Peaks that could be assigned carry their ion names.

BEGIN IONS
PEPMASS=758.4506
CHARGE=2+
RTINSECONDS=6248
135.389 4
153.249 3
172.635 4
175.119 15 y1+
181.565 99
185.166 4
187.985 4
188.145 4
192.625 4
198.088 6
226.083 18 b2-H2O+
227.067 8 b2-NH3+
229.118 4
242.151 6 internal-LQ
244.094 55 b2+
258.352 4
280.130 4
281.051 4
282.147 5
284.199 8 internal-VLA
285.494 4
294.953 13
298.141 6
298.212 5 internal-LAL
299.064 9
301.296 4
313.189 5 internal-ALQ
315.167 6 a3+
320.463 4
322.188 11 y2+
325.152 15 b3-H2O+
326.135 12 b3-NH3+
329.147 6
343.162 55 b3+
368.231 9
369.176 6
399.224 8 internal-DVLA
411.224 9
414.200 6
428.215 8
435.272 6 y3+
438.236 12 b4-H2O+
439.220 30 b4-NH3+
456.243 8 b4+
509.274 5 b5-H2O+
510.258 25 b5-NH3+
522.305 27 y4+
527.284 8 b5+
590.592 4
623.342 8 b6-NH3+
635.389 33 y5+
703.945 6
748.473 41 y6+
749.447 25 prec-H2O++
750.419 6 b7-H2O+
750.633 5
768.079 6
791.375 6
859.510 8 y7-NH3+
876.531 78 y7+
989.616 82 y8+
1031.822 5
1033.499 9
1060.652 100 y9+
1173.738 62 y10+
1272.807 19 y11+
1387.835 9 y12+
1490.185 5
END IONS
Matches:
- QDVLALQLISLFR	secure, 99%
PTMs: none; Chemical formula: C70H118N18O19; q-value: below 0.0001; Source protein: Phosphatidylinositol 4-kinase STT4 (STT4, P37297); Protein positions: 1654-1666; Organism: Saccharomyces cerevisiae; Stretches of unproven order: none

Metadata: The sample was sourced from Saccharomyces cerevisiae. Experimental condition: material: cells; medium: medium lacking leucine and uracil. Proteins were cut into peptides with trypsin. The instrument was Orbitrap Eclipse, and the fragmentation method was HCD.